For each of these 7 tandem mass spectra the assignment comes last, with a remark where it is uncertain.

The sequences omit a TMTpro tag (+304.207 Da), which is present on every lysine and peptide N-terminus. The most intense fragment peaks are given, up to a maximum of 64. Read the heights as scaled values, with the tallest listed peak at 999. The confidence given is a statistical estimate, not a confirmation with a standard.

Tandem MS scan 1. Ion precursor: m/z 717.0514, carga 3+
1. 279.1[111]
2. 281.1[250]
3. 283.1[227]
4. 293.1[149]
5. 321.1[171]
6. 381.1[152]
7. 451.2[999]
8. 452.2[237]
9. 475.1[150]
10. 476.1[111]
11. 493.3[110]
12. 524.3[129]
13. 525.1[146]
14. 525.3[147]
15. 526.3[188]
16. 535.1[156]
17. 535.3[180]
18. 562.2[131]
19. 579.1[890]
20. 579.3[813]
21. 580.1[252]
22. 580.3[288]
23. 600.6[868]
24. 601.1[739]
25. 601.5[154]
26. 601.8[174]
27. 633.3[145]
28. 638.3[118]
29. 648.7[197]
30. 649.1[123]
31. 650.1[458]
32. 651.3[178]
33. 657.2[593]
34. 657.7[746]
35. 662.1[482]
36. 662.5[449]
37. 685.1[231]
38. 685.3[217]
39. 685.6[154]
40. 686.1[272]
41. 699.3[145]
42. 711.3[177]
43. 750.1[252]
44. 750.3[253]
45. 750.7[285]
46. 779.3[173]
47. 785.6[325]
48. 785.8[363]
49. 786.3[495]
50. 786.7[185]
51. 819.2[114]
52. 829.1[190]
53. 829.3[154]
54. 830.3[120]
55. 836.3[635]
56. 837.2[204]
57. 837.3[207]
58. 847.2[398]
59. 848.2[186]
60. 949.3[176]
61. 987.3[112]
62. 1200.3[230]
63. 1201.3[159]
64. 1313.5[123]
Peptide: DDPSQS(-h2o)ANVLGEAQK
Confidence: 0.60
Lower-ranked matches: DDPS(-h2o)QSANVLGEAQK [0.20]; something unlisted [0.20]
The peaks do not settle the modification site.
Organism: Staphylococcus aureus; Neutral mass: 2148.132 Da
Peak annotations (best match):
1. 279.1[111] unknown
2. 281.1[250] unknown
3. 283.1[227] unknown
4. 293.1[149] unknown
5. 321.1[171] unknown
6. 381.1[152] unknown
7. 451.2[999] y1
8. 452.2[237] y1 iso1
9. 475.1[150] y6(2+)
10. 476.1[111] unknown
11. 493.3[110] unknown
12. 524.3[129] unknown
13. 525.1[146] y7(2+)
14. 525.3[147] unknown
15. 526.3[188] unknown
16. 535.1[156] unknown
17. 535.3[180] b2
18. 562.2[131] y2-NH3
19. 579.1[890] y2
20. 579.3[813] unknown
21. 580.1[252] unknown
22. 580.3[288] unknown
23. 600.6[868] b9(2+)
24. 601.1[739] unknown
25. 601.5[154] unknown
26. 601.8[174] unknown
27. 633.3[145] y3-NH3
28. 638.3[118] unknown
29. 648.7[197] unknown
30. 649.1[123] unknown
31. 650.1[458] y3
32. 651.3[178] unknown
33. 657.2[593] unknown
34. 657.7[746] b10(2+)
35. 662.1[482] unknown
36. 662.5[449] unknown
37. 685.1[231] unknown
38. 685.3[217] unknown
39. 685.6[154] unknown
40. 686.1[272] b11(2+)
41. 699.3[145] unknown
42. 711.3[177] unknown
43. 750.1[252] b12(2+) or y12-H2O(2+)
44. 750.3[253] unknown
45. 750.7[285] unknown
46. 779.3[173] y4
47. 785.6[325] unknown
48. 785.8[363] unknown
49. 786.3[495] b13(2+)
50. 786.7[185] unknown
51. 819.2[114] y5-NH3 or a5
52. 829.1[190] b5-H2O
53. 829.3[154] unknown
54. 830.3[120] unknown
55. 836.3[635] y5
56. 837.2[204] y5 iso1
57. 837.3[207] unknown
58. 847.2[398] b5
59. 848.2[186] b5 iso1
60. 949.3[176] y6
61. 987.3[112] b7
62. 1200.3[230] b9
63. 1201.3[159] b9 iso1
64. 1313.5[123] b10

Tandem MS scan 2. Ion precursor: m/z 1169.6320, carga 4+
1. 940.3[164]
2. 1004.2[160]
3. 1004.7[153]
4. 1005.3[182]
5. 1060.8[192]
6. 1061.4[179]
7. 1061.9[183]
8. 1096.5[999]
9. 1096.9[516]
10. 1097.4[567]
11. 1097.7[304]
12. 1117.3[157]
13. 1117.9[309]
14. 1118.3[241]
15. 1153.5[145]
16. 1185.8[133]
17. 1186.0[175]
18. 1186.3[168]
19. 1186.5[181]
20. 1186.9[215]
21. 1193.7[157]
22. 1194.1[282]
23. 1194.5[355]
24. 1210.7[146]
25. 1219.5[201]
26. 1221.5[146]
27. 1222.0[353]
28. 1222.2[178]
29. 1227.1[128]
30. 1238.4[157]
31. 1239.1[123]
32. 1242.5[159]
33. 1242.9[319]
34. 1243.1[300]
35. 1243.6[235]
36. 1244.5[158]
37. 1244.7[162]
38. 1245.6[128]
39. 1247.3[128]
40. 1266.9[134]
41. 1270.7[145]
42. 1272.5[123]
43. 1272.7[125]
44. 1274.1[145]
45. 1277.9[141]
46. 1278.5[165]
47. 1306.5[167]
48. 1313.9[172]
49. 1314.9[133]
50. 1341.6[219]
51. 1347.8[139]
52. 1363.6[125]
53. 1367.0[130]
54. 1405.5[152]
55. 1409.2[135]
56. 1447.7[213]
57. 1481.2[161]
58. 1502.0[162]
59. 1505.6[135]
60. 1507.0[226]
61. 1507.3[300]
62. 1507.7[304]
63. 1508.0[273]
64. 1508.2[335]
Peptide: no reliable match
Neutral mass: 4674.499 Da

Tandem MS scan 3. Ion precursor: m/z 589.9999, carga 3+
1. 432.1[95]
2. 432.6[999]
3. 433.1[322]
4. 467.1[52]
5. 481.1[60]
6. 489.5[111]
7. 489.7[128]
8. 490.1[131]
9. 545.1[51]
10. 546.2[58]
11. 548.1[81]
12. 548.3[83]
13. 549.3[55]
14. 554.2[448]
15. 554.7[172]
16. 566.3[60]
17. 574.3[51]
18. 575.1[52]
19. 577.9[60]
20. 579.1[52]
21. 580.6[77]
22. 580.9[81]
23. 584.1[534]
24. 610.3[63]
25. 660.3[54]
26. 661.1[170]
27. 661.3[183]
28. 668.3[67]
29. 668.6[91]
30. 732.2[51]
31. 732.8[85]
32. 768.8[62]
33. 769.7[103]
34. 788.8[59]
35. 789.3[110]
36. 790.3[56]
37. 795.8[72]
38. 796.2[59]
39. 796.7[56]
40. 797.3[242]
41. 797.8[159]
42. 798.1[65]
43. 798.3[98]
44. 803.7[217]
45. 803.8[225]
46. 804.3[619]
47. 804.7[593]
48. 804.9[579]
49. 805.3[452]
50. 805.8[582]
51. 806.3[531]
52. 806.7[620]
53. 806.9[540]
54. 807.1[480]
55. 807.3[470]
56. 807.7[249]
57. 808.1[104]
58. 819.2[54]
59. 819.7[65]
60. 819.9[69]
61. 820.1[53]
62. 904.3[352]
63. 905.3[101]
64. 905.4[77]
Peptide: QLN(deam)ENKQER
Confidence: 0.85
Lower-ranked matches: QLNEN(deam)KQER [0.15]
The peaks do not settle the modification site.
Cleavages seen: 8 of 8; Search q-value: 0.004; Organism: Homo sapiens; Neutral mass: 1766.978 Da
Peak annotations (best match):
1. 432.1[95] y3
2. 432.6[999] y4(2+)
3. 433.1[322] unknown
4. 467.1[52] unknown
5. 481.1[60] unknown
6. 489.5[111] unknown
7. 489.7[128] unknown
8. 490.1[131] y5(2+)
9. 545.1[51] unknown
10. 546.2[58] b2
11. 548.1[81] unknown
12. 548.3[83] unknown
13. 549.3[55] unknown
14. 554.2[448] y6(2+)
15. 554.7[172] unknown
16. 566.3[60] unknown
17. 574.3[51] unknown
18. 575.1[52] unknown
19. 577.9[60] unknown
20. 579.1[52] unknown
21. 580.6[77] unknown
22. 580.9[81] unknown
23. 584.1[534] precursor-H2O(3+)
24. 610.3[63] unknown
25. 660.3[54] unknown
26. 661.1[170] unknown
27. 661.3[183] b3
28. 668.3[67] y8(2+)
29. 668.6[91] unknown
30. 732.2[51] unknown
31. 732.8[85] b7(2+)
32. 768.8[62] unknown
33. 769.7[103] unknown
34. 788.8[59] unknown
35. 789.3[110] unknown
36. 790.3[56] unknown
37. 795.8[72] unknown
38. 796.2[59] unknown
39. 796.7[56] unknown
40. 797.3[242] b8(2+)
41. 797.8[159] unknown
42. 798.1[65] unknown
43. 798.3[98] unknown
44. 803.7[217] unknown
45. 803.8[225] unknown
46. 804.3[619] unknown
47. 804.7[593] unknown
48. 804.9[579] unknown
49. 805.3[452] unknown
50. 805.8[582] unknown
51. 806.3[531] unknown
52. 806.7[620] unknown
53. 806.9[540] unknown
54. 807.1[480] unknown
55. 807.3[470] unknown
56. 807.7[249] unknown
57. 808.1[104] unknown
58. 819.2[54] unknown
59. 819.7[65] unknown
60. 819.9[69] unknown
61. 820.1[53] unknown
62. 904.3[352] b5
63. 905.3[101] b5 iso1
64. 905.4[77] unknown

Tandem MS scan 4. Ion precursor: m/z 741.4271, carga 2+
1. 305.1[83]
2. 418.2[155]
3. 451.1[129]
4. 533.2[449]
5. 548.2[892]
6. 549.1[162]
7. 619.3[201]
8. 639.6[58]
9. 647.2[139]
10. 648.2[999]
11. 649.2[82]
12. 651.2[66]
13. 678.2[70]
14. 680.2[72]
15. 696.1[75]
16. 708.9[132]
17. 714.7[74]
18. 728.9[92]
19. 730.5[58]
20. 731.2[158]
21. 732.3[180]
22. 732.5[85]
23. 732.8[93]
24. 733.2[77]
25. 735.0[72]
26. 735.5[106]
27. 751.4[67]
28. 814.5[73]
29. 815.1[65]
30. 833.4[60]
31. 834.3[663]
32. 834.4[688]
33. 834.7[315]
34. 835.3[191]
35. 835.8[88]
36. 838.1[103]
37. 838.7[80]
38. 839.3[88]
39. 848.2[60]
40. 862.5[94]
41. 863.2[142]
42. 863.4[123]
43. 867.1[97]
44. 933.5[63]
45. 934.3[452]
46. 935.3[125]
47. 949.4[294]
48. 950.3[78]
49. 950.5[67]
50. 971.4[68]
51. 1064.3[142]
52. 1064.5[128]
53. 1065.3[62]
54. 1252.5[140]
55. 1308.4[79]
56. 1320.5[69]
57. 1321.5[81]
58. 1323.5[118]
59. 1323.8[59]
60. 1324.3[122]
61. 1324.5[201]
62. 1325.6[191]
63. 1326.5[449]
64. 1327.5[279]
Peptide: LN(deam)DSQAPK
Confidence: 0.99
Lower-ranked matches: none close
Cleavages seen: 6 of 7; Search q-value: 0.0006; Organism: Staphylococcus aureus; Neutral mass: 1480.840 Da
Peak annotations:
1. 305.1[83] unknown
2. 418.2[155] b1
3. 451.1[129] y1
4. 533.2[449] b2
5. 548.2[892] y2
6. 549.1[162] y2 iso1
7. 619.3[201] y3
8. 639.6[58] unknown
9. 647.2[139] unknown
10. 648.2[999] b3
11. 649.2[82] b3 iso1
12. 651.2[66] unknown
13. 678.2[70] unknown
14. 680.2[72] unknown
15. 696.1[75] unknown
16. 708.9[132] unknown
17. 714.7[74] unknown
18. 728.9[92] unknown
19. 730.5[58] unknown
20. 731.2[158] unknown
21. 732.3[180] precursor-H2O(2+)
22. 732.5[85] unknown
23. 732.8[93] unknown
24. 733.2[77] unknown
25. 735.0[72] unknown
26. 735.5[106] unknown
27. 751.4[67] unknown
28. 814.5[73] unknown
29. 815.1[65] unknown
30. 833.4[60] unknown
31. 834.3[663] unknown
32. 834.4[688] y5
33. 834.7[315] unknown
34. 835.3[191] unknown
35. 835.8[88] unknown
36. 838.1[103] unknown
37. 838.7[80] unknown
38. 839.3[88] unknown
39. 848.2[60] unknown
40. 862.5[94] unknown
41. 863.2[142] b5
42. 863.4[123] unknown
43. 867.1[97] unknown
44. 933.5[63] unknown
45. 934.3[452] b6
46. 935.3[125] b6 iso1
47. 949.4[294] y6
48. 950.3[78] y6 iso1
49. 950.5[67] unknown
50. 971.4[68] unknown
51. 1064.3[142] unknown
52. 1064.5[128] y7
53. 1065.3[62] y7 iso1
54. 1252.5[140] unknown
55. 1308.4[79] unknown
56. 1320.5[69] unknown
57. 1321.5[81] unknown
58. 1323.5[118] unknown
59. 1323.8[59] unknown
60. 1324.3[122] unknown
61. 1324.5[201] unknown
62. 1325.6[191] unknown
63. 1326.5[449] unknown
64. 1327.5[279] unknown

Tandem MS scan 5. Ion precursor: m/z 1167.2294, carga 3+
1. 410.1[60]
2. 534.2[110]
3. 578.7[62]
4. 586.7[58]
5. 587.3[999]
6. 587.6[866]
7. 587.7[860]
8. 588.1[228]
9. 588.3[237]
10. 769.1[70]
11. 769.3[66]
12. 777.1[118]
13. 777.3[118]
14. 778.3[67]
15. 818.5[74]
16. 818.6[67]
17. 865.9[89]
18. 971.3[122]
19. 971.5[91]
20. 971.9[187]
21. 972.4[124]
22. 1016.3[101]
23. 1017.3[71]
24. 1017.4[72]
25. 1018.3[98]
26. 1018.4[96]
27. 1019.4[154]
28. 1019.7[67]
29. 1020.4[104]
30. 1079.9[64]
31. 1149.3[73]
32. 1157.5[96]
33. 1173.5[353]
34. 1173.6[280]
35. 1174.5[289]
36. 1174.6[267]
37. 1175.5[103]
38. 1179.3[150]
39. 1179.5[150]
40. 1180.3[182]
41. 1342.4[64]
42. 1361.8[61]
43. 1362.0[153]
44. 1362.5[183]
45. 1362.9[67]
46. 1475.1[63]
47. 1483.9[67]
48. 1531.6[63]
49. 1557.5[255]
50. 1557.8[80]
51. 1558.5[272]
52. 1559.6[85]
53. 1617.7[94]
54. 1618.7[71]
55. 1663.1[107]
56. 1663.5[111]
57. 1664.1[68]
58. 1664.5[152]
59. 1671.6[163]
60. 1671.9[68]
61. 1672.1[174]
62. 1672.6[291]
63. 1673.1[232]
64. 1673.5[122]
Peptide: NDQDTWDYTNPNLSGQGDPGSNPNKR selected as M+1
Confidence: 0.40
Lower-ranked matches: NDQDTWDYTNPNLSGQGDPGSN(deam)PNKR [0.15]; NDQDTWDYTNPN(deam)LSGQGDPGSNPNKR [0.10]; NDQDTWDYTN(deam)PNLSGQGDPGSNPNKR [0.10]; something unlisted [0.25]
Neutral mass: 3498.666 Da (M+1 peak)
Peak annotations (best match):
1. 410.1[60] unknown
2. 534.2[110] b2
3. 578.7[62] unknown
4. 586.7[58] unknown
5. 587.3[999] y8(2+)
6. 587.6[866] unknown
7. 587.7[860] unknown
8. 588.1[228] unknown
9. 588.3[237] unknown
10. 769.1[70] unknown
11. 769.3[66] unknown
12. 777.1[118] b4
13. 777.3[118] unknown
14. 778.3[67] unknown
15. 818.5[74] y4
16. 818.6[67] unknown
17. 865.9[89] y14(2+)
18. 971.3[122] unknown
19. 971.5[91] unknown
20. 971.9[187] y16(2+)
21. 972.4[124] unknown
22. 1016.3[101] unknown
23. 1017.3[71] unknown
24. 1017.4[72] unknown
25. 1018.3[98] unknown
26. 1018.4[96] unknown
27. 1019.4[154] y6
28. 1019.7[67] unknown
29. 1020.4[104] unknown
30. 1079.9[64] unknown
31. 1149.3[73] unknown
32. 1157.5[96] unknown
33. 1173.5[353] y8
34. 1173.6[280] unknown
35. 1174.5[289] unknown
36. 1174.6[267] unknown
37. 1175.5[103] unknown
38. 1179.3[150] unknown
39. 1179.5[150] b7
40. 1180.3[182] unknown
41. 1342.4[64] b8
42. 1361.8[61] unknown
43. 1362.0[153] y22(2+)
44. 1362.5[183] unknown
45. 1362.9[67] unknown
46. 1475.1[63] unknown
47. 1483.9[67] unknown
48. 1531.6[63] y25-H2O(2+)
49. 1557.5[255] b10
50. 1557.8[80] unknown
51. 1558.5[272] unknown
52. 1559.6[85] unknown
53. 1617.7[94] y13
54. 1618.7[71] y13 iso1
55. 1663.1[107] b25(2+)
56. 1663.5[111] unknown
57. 1664.1[68] unknown
58. 1664.5[152] unknown
59. 1671.6[163] unknown
60. 1671.9[68] unknown
61. 1672.1[174] unknown
62. 1672.6[291] unknown
63. 1673.1[232] unknown
64. 1673.5[122] unknown

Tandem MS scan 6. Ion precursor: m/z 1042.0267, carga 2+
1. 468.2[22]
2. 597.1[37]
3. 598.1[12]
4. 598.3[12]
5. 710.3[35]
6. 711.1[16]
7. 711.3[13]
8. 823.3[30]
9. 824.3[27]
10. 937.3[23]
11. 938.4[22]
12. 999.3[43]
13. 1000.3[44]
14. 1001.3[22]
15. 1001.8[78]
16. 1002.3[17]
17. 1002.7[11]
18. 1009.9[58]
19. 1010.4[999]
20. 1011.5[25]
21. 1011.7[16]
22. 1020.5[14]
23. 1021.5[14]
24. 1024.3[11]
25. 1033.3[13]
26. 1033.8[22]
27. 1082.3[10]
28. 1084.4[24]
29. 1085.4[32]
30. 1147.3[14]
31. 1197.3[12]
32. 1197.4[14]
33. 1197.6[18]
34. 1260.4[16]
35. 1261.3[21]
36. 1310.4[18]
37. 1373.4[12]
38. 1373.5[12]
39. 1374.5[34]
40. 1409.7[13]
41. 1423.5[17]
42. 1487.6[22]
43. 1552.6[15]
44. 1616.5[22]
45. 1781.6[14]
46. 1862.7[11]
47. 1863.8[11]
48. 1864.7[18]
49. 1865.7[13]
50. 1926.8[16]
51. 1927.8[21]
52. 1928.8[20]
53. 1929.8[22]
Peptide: YEILNM(ox)PNLNEEQR
Confidence: 0.70
Lower-ranked matches: something unlisted [0.30]
Neutral mass: 2082.039 Da
Peak annotations:
1. 468.2[22] b1
2. 597.1[37] b2
3. 598.1[12] b2 iso1
4. 598.3[12] unknown
5. 710.3[35] b3
6. 711.1[16] unknown
7. 711.3[13] unknown
8. 823.3[30] b4
9. 824.3[27] unknown
10. 937.3[23] b5
11. 938.4[22] unknown
12. 999.3[43] y8
13. 1000.3[44] unknown
14. 1001.3[22] unknown
15. 1001.8[78] unknown
16. 1002.3[17] unknown
17. 1002.7[11] unknown
18. 1009.9[58] unknown
19. 1010.4[999] unknown
20. 1011.5[25] unknown
21. 1011.7[16] unknown
22. 1020.5[14] unknown
23. 1021.5[14] unknown
24. 1024.3[11] unknown
25. 1033.3[13] unknown
26. 1033.8[22] unknown
27. 1082.3[10] unknown
28. 1084.4[24] b6
29. 1085.4[32] unknown
30. 1147.3[14] unknown
31. 1197.3[12] unknown
32. 1197.4[14] unknown
33. 1197.6[18] unknown
34. 1260.4[16] unknown
35. 1261.3[21] unknown
36. 1310.4[18] unknown
37. 1373.4[12] unknown
38. 1373.5[12] unknown
39. 1374.5[34] unknown
40. 1409.7[13] unknown
41. 1423.5[17] unknown
42. 1487.6[22] unknown
43. 1552.6[15] unknown
44. 1616.5[22] unknown
45. 1781.6[14] unknown
46. 1862.7[11] unknown
47. 1863.8[11] unknown
48. 1864.7[18] unknown
49. 1865.7[13] unknown
50. 1926.8[16] unknown
51. 1927.8[21] unknown
52. 1928.8[20] unknown
53. 1929.8[22] unknown

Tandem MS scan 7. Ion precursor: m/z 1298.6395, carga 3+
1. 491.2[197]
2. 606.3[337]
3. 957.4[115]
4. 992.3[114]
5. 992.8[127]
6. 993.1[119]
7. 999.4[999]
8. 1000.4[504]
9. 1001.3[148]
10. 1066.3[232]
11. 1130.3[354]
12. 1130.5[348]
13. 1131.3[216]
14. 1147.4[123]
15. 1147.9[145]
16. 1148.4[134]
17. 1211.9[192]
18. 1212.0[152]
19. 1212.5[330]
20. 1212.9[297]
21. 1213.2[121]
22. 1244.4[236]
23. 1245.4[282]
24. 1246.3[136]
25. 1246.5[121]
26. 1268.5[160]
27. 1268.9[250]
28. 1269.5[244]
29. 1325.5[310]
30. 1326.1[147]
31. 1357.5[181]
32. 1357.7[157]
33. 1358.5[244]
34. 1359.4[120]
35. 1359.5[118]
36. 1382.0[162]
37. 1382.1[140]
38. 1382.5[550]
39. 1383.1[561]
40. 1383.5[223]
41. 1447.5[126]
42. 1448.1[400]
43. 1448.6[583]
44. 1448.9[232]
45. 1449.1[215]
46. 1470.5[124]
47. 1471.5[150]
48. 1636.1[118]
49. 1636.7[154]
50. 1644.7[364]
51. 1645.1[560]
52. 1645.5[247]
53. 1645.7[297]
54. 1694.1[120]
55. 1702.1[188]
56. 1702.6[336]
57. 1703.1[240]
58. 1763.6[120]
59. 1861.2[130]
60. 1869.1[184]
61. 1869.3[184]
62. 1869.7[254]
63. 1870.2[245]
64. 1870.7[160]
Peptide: ADN(deam)NFNKEQQN(deam)AFYEILNMPNLNEEQR
Confidence: 0.20
Lower-ranked matches: ADN(deam)NFNKEQQNAFYEILNMPNLNEEQR selected as M+1 [0.10]; ADN(deam)N(deam)FNKEQQNAFYEILNMPNLNEEQR [0.10]; ADN(deam)NFN(deam)KEQQNAFYEILNMPNLNEEQR [0.10]; something unlisted [0.50]
Neutral mass: 3892.897 Da
Peak annotations (best match):
1. 491.2[197] b2
2. 606.3[337] b3
3. 957.4[115] b11(2+)
4. 992.3[114] unknown
5. 992.8[127] unknown
6. 993.1[119] b12(2+)
7. 999.4[999] y8
8. 1000.4[504] y8 iso1
9. 1001.3[148] unknown
10. 1066.3[232] b13(2+)
11. 1130.3[354] y9
12. 1130.5[348] unknown
13. 1131.3[216] unknown
14. 1147.4[123] unknown
15. 1147.9[145] b14(2+)
16. 1148.4[134] unknown
17. 1211.9[192] unknown
18. 1212.0[152] unknown
19. 1212.5[330] b15(2+)
20. 1212.9[297] unknown
21. 1213.2[121] unknown
22. 1244.4[236] y10
23. 1245.4[282] unknown
24. 1246.3[136] unknown
25. 1246.5[121] unknown
26. 1268.5[160] unknown
27. 1268.9[250] b16(2+)
28. 1269.5[244] unknown
29. 1325.5[310] b17(2+)
30. 1326.1[147] unknown
31. 1357.5[181] y11
32. 1357.7[157] unknown
33. 1358.5[244] unknown
34. 1359.4[120] unknown
35. 1359.5[118] unknown
36. 1382.0[162] unknown
37. 1382.1[140] unknown
38. 1382.5[550] unknown
39. 1383.1[561] b18(2+)
40. 1383.5[223] unknown
41. 1447.5[126] unknown
42. 1448.1[400] unknown
43. 1448.6[583] b19(2+)
44. 1448.9[232] unknown
45. 1449.1[215] unknown
46. 1470.5[124] y12
47. 1471.5[150] unknown
48. 1636.1[118] unknown
49. 1636.7[154] unknown
50. 1644.7[364] unknown
51. 1645.1[560] y24(2+)
52. 1645.5[247] unknown
53. 1645.7[297] unknown
54. 1694.1[120] unknown
55. 1702.1[188] unknown
56. 1702.6[336] y25(2+)
57. 1703.1[240] unknown
58. 1763.6[120] unknown
59. 1861.2[130] unknown
60. 1869.1[184] unknown
61. 1869.3[184] unknown
62. 1869.7[254] unknown
63. 1870.2[245] unknown
64. 1870.7[160] unknown

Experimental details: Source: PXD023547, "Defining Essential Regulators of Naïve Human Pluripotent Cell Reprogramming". Material from Homo sapiens was analysed. The study identifies regulators of human primed-to-naïve pluripotent stem cell reprogramming using a genome-wide CRISPR screen. The mass spectrometry part uses qPLEX-RIME to compare chromatin-bound interactors of the PRC1.3 subunit PCGF3 in primed cells, primed cells after 48 hours in 5i/L/A reprogramming medium, naïve cells and primed cells lacking PCGF3/5, multiplexed with TMT 16-plex. The sample: material: pluripotent stem cell chromatin; extract: anti-PCGF3+5 chromatin immunoprecipitation (RIME). Proteins were digested with trypsin. Which instrument and fragmentation? Orbitrap Fusion Lumos and CID. Fragments were measured at unit resolution, so match them within 0.5 m/z.